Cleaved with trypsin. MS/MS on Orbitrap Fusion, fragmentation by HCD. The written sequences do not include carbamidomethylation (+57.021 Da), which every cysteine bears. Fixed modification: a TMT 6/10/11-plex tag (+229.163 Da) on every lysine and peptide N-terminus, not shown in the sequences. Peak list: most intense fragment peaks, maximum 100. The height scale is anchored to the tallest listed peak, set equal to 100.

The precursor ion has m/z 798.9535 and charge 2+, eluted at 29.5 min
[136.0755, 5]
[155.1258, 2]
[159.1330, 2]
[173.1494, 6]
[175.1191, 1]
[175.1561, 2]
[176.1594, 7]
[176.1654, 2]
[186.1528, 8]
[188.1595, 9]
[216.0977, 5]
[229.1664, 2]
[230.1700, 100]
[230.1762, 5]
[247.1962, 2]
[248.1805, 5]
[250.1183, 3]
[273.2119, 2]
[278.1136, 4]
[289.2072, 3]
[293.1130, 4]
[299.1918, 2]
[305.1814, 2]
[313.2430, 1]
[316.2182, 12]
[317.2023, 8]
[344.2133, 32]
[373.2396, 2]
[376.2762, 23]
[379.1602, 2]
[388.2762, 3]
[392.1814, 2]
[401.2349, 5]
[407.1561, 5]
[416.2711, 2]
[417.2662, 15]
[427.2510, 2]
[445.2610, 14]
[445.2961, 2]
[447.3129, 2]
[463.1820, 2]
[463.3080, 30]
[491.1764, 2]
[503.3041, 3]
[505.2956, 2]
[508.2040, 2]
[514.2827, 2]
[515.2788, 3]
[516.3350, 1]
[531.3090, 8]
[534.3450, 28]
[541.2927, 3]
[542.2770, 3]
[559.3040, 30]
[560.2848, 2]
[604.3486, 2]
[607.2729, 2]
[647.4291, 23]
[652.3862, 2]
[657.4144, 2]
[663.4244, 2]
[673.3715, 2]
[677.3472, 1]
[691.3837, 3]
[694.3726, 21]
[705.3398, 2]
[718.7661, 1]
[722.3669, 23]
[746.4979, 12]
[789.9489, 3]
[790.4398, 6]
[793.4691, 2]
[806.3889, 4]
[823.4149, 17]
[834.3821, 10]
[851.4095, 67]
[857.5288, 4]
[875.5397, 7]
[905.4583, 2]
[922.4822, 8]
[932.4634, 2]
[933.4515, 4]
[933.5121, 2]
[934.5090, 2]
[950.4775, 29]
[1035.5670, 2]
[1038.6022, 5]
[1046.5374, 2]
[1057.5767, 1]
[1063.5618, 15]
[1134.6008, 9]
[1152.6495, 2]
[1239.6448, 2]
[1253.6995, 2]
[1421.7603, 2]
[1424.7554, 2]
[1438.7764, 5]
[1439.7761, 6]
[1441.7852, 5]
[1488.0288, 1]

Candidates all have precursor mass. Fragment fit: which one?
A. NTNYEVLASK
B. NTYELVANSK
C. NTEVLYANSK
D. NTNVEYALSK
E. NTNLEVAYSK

A: NTNYEVLASK. Per candidate, the matched b and y ions number 17 for A, 7 for B, 8 for C, 11 for D and 9 for E.

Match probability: 99%
Annotated peaks:
376.2762 y1
463.3080 y2
534.3450 y3
647.4291 y4
746.4979 y5
875.5397 y6
1038.6022 y7
1152.6495 y8
1253.6995 y9
344.2133 b1
445.2610 b2
559.3040 b3
722.3669 b4
851.4095 b5
950.4775 b6
1063.5618 b7
1134.6008 b8
445.2961 y2-H2O
516.3350 y3-H2O
857.5288 y6-H2O
427.2510 b2-H2O
541.2927 b3-H2O
542.2770 b3-NH3
705.3398 b4-NH3
834.3821 b5-NH3
932.4634 b6-H2O
933.4515 b6-NH3
1046.5374 b7-NH3
316.2182 a1
417.2662 a2
531.3090 a3
694.3726 a4
823.4149 a5
922.4822 a6
1035.5670 a7
789.9489 precursor-H2O^2+
790.4398 precursor-NH3^2+
216.0977 internal-TN
250.1183 internal-NY-CO
278.1136 internal-NY
293.1130 internal-YE
379.1602 internal-TNY
392.1814 internal-YEV
407.1561 internal-NYE
508.2040 internal-TNYE
136.0755 Imm-Y
230.1700 cleaved tag
Likely interfering peptide: SVSTSLESTVK [z=2] - b2 416.2711, b3 503.3041, b4 604.3486, y4 663.4244, b5 691.3837, b7 933.5121